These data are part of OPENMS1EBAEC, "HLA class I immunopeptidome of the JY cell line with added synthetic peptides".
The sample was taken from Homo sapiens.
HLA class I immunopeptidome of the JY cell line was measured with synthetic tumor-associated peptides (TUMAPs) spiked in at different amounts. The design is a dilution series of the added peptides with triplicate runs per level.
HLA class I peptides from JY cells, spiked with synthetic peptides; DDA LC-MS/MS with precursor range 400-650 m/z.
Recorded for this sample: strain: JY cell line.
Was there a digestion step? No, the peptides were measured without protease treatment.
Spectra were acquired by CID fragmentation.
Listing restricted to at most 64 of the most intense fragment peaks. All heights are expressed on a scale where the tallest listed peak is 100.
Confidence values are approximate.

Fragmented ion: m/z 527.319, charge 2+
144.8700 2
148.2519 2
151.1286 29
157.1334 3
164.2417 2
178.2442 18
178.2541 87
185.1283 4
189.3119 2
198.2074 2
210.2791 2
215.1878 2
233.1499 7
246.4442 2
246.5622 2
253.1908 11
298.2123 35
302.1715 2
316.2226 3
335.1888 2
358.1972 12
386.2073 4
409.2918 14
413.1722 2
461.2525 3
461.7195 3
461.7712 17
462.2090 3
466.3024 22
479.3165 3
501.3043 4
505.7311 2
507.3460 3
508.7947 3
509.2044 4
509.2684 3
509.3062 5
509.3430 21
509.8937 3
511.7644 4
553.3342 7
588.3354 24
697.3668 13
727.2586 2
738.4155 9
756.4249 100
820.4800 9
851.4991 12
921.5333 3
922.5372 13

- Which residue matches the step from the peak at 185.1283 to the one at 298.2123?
  The step is 113.0840; leucine or isoleucine (L/I) has residue mass 113.0841 and matches it.

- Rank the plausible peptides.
  ALLPASGQIAL
Confidence in the match: near certain

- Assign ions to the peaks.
  y3 (316.2226); y5 (501.3043); y6 (588.3354); y8 (756.4249); b2 (185.1283); b3 (298.2123); b5 (466.3024); b6 (553.3342); b8 (738.4155); b9 (851.4991); b10 (922.5372); a2 (157.1334)

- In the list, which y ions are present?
  y3, y5, y6 and y8.

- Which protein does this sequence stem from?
  Exosome complex component RRP41 (EXOSC4, Q9NPD3), residues 188 to 198.

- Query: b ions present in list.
  b2, b3, b5, b6, b8, b9 and b10.

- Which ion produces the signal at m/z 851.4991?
  It is b9 at m/z 851.4991: the first 9 residues (ALLPASGQI), charge 1+.